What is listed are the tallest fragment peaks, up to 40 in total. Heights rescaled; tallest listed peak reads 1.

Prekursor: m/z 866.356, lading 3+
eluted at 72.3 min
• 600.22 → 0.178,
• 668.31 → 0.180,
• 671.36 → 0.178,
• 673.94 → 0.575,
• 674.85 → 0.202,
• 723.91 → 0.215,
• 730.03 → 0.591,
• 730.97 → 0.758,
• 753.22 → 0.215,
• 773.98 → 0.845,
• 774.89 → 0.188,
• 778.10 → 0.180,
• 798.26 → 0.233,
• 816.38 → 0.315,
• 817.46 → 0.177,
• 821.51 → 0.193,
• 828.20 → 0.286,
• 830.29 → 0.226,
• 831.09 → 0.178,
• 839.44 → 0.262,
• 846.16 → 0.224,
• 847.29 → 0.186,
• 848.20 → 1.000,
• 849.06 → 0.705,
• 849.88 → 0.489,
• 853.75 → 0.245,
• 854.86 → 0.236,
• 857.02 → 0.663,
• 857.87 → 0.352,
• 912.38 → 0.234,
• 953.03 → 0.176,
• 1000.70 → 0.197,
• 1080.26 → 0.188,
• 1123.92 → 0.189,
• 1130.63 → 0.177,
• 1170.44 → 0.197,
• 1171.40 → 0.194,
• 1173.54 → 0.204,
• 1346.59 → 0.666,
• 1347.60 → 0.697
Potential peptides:
1. IM(ox)DDFDTSGNDTVEEDEFVAGM(ox)K - 60%
2. something else - 40%
Peak assignments: 668.31: y6; 753.22: b6; 912.38: y8; 1123.92: b20++; 1170.44: y10

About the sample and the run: Enzyme: trypsin. For these spectra the fragmentation method was CID. The fragment scans are low resolution (about ±0.5 m/z).